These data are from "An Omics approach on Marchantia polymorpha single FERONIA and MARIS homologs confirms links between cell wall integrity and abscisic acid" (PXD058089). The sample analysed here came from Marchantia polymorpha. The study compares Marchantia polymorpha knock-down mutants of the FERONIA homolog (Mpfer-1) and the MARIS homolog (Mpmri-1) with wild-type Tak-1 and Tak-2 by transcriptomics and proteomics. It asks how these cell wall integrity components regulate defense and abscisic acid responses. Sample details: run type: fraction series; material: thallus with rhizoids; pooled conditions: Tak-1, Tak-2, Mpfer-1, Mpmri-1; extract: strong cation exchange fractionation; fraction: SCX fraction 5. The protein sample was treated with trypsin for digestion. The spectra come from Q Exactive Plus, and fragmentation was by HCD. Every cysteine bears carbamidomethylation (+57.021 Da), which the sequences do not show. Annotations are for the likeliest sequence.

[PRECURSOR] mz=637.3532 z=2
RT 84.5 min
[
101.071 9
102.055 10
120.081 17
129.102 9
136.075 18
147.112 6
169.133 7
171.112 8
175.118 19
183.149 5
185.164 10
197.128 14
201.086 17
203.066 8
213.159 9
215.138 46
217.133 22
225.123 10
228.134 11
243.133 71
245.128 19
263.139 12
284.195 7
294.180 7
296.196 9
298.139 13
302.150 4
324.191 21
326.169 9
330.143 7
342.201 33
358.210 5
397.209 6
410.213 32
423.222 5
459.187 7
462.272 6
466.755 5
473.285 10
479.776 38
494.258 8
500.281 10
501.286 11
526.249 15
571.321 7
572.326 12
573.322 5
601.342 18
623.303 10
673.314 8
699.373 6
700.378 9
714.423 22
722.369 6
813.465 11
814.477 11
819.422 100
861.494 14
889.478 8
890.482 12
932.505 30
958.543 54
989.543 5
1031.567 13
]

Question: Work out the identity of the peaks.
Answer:
- y(1), 147.112
- y(2), 294.180
- y(3), 423.222
- y(4), 494.258
- y(5), 623.303
- y(6), 722.369
- y(7), 819.422
- y(7)++, 410.213
- y(8), 932.505
- y(8)++, 466.755
- y(9), 1031.567
- b(2), 243.133
- b(3), 342.201
- y(1)-H2O, 129.102
- b(2)-H2O, 225.123
- b(3)-H2O, 324.191
- a(1), 102.055
- a(2), 215.138
- internal PV-CO, 169.133
- internal LV-CO, 185.164
- internal PV, 197.128
- internal EA, 201.086
- internal LV, 213.159
- internal PVE, 326.169
- internal PVEA, 397.209
- internal PVEAE, 526.249
- internal PVEAEF, 673.314
- immonium F, 120.081

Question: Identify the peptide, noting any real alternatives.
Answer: ELVLPVEAEFK
Certainty: 99%

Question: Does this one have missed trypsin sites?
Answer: The peptide contains none.